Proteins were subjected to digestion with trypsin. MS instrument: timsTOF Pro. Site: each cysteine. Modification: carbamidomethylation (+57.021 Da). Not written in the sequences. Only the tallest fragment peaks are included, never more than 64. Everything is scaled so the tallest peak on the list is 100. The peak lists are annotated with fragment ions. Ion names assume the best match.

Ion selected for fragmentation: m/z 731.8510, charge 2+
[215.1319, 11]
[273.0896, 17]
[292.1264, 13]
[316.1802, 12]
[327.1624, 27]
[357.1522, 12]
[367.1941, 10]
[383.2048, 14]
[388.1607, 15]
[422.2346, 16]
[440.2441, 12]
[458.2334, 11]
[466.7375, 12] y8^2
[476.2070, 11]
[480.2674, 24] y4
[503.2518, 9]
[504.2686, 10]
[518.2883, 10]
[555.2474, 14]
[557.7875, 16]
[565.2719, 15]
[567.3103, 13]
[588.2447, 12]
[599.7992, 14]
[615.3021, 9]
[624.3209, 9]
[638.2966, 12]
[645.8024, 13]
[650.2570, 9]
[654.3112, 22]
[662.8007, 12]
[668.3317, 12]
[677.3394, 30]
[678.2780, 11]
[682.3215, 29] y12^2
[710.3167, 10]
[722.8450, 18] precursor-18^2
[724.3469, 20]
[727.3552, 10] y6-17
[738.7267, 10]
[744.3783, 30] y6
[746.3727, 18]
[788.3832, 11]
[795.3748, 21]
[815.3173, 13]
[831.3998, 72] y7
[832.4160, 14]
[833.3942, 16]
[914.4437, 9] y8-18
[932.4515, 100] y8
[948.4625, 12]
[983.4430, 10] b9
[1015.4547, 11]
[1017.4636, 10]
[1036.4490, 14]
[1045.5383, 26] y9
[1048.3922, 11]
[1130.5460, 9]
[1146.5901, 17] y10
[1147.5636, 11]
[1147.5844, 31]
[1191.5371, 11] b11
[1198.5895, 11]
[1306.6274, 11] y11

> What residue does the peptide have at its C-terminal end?
The residue is arginine (R).

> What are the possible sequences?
{"VGCTLTSTYAHPR": "almost certain, 99%"}